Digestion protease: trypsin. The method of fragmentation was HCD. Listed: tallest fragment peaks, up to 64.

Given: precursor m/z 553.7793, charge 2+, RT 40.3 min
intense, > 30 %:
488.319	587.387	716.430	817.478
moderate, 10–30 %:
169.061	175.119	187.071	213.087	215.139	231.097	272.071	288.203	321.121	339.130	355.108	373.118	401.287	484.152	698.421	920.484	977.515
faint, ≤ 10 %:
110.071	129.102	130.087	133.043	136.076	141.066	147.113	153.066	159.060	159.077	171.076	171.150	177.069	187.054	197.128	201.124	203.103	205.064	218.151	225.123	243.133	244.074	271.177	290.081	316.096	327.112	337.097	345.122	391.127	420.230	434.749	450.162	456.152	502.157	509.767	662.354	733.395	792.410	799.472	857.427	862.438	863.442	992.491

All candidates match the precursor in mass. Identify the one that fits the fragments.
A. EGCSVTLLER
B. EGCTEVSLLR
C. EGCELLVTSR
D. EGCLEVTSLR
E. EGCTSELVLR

The peptide is EGCTEVSLLR (B). Tally of matched b and y ions: 6 for A, 12 for B, 6 for C, 7 for D and 9 for E.

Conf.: 0.99
Fragment annotation:
587.387	y5
488.319	y4
716.430	y6
817.478	y7
920.484	y8
175.119	y1
977.515	y9
401.287	y3
169.061	b2-H2O
373.118	b4-H2O
187.071	b2
231.097	internal TE
288.203	y2
272.071	b3-H2O
213.087	internal TE-H2O
698.421	y6-H2O
502.157	b5-H2O
177.069	internal CT-CO
203.103	internal TE-CO
290.081	b3
159.077	a2
201.124	internal SL
271.177	y2-NH3
205.064	internal CT
187.054	internal CT-H2O
799.472	y7-H2O
391.127	b4